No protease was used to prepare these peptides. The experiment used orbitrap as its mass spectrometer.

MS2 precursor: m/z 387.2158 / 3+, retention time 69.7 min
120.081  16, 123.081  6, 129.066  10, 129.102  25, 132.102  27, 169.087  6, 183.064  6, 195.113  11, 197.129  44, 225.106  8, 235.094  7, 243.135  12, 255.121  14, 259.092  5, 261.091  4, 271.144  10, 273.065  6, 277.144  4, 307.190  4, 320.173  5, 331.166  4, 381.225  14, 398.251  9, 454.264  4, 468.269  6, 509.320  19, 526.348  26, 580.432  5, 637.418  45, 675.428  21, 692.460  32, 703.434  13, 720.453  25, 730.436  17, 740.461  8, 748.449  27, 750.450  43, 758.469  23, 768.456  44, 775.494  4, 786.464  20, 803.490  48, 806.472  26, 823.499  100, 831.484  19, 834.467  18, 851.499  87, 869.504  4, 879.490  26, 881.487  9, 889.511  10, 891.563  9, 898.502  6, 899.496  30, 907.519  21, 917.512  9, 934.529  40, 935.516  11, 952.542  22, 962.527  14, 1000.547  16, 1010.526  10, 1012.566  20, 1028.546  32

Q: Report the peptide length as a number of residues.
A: Residue count: 9.

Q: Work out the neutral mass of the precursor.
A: 1158.626 Da, which is the difference m/z − 1.00728 multiplied by 3.

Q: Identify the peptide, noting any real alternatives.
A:
* [-17.0265]-QIRKKMMEI (prob. 99%)

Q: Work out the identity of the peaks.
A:
- y1, 132.102
- a2, 197.129
- y2-H2O, 243.135
- b3, 381.225
- b4, 509.320
- b5, 637.418
- a6, 740.461
- b6-H2O, 750.450
- b6, 768.456
- b7-H2O, 881.487
- b7, 899.496
- y7-H2O, 917.512
- y7, 935.516
- a8, 1000.547
- b8-H2O, 1010.526
- b8, 1028.546

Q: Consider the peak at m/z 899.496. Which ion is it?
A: Ion b7 is the peak at m/z 899.496: the first 7 residues (QIRKKMM), charge 1+.

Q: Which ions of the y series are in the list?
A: y1 and y7.